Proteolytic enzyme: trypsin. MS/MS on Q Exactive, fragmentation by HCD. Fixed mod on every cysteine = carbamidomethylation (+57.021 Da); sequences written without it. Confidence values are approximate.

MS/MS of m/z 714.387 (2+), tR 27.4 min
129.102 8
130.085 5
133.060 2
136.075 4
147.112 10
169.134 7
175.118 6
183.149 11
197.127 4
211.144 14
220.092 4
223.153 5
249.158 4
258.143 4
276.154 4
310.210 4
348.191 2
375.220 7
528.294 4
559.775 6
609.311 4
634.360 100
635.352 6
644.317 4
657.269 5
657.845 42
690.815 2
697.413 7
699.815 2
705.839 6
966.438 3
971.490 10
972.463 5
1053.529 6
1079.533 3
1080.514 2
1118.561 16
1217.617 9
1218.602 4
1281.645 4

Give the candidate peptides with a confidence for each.
* LPVFGNRPGDVEK, probability 0.99

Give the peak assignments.
m/z 129.102: y(1)-H2O
m/z 130.085: y(1)-NH3
m/z 147.112: y(1)
m/z 183.149: a(2)
m/z 197.127: int(PV)
m/z 211.144: b(2)
m/z 258.143: y(2)-H2O
m/z 276.154: y(2)
m/z 310.210: b(3)
m/z 375.220: y(3)
m/z 559.775: y(10)^2
m/z 609.311: y(11)^2
m/z 644.317: y(6)
m/z 657.845: y(12)^2
m/z 971.490: y(9)
m/z 1053.529: b(10)
m/z 1118.561: y(10)
m/z 1217.617: y(11)
m/z 1281.645: b(12)

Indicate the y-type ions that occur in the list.
y1, y2, y3, y6, y9, y10, y11 and y12.

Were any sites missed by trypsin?
None were missed.

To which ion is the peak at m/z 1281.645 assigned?
m/z 1281.645 is assigned as b(12), that is, the first 12 residues (LPVFGNRPGDVE), charge 1+.